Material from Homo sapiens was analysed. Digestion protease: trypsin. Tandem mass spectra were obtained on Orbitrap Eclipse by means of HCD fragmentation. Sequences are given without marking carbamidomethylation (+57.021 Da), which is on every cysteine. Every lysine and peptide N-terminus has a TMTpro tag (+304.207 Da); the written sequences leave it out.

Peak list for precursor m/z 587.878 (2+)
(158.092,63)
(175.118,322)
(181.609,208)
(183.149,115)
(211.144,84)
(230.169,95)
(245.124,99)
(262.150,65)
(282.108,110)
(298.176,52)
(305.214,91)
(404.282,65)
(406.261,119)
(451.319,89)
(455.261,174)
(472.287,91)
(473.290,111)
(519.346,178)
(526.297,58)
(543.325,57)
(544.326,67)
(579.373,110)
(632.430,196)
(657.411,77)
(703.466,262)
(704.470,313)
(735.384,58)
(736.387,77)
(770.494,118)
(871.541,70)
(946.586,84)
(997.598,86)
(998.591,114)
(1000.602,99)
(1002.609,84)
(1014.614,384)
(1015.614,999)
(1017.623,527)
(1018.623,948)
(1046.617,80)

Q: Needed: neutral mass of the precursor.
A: From (m/z − 1.00728) × 2 we get 1173.741 Da.

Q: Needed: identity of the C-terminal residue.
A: R, that is, arginine.

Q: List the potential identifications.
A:
1) TLLAPLSR | 99%

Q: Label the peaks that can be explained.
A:
158.09,y1-17
175.12,y1
245.12,y2-17
262.15,y2
298.18,internal-PLS
305.21,intact tag
406.26,b1
455.26,y4-17
472.29,y4
519.35,b2
526.30,y5-17
543.33,y5
632.43,b3
703.47,b4

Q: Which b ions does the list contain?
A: b1, b2, b3 and b4.

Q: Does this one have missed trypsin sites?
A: No, none.

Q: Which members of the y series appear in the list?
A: y1, y2, y4 and y5.

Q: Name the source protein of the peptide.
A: Iron-sulfur cluster co-chaperone protein HscB (HSCB, Q8IWL3), residues 130 to 137.